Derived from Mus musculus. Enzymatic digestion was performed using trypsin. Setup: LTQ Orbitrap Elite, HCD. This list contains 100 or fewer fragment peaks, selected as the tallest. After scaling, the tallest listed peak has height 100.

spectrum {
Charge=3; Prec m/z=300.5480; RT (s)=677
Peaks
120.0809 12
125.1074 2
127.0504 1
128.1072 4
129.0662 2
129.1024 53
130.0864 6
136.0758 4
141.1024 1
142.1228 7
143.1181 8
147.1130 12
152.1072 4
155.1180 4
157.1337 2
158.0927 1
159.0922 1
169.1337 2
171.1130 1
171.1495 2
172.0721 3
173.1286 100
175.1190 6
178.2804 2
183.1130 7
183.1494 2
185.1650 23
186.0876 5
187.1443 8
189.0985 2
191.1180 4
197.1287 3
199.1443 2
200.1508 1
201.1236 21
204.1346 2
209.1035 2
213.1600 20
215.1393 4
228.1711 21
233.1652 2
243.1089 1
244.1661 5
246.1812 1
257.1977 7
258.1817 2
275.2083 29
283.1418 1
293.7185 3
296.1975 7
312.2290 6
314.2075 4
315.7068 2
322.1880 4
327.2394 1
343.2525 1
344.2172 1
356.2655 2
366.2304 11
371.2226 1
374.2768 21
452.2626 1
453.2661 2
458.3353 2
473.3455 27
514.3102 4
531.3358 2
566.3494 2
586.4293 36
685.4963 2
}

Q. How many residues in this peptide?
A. The peptide has 8 residues.

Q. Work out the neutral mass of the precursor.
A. M = (m/z − 1.00728) × 3 = 898.622 Da.

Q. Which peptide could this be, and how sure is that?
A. LTVIVVKK
Confidence: 0.99

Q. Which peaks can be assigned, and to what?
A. y1 = 147.11; y2 = 275.21; y3 = 374.28; y4 = 473.35; y5 = 586.43; y5^2+ = 293.72; y6 = 685.50; y6^2+ = 343.25; b2 = 215.14; b3 = 314.21; y1-H2O = 129.10; y1-NH3 = 130.09; y2-H2O = 257.20; y2-NH3 = 258.18; y3-H2O = 356.27; b2-H2O = 197.13; b3-H2O = 296.20; a2 = 187.14; int VIV = 312.23; int VVK = 327.24

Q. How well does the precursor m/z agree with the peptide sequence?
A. Error in ppm: +0.7 (calculated m/z 300.5478).

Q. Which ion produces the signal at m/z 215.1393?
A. m/z 215.1393 is b2: the first 2 residues (LT), charge 1+.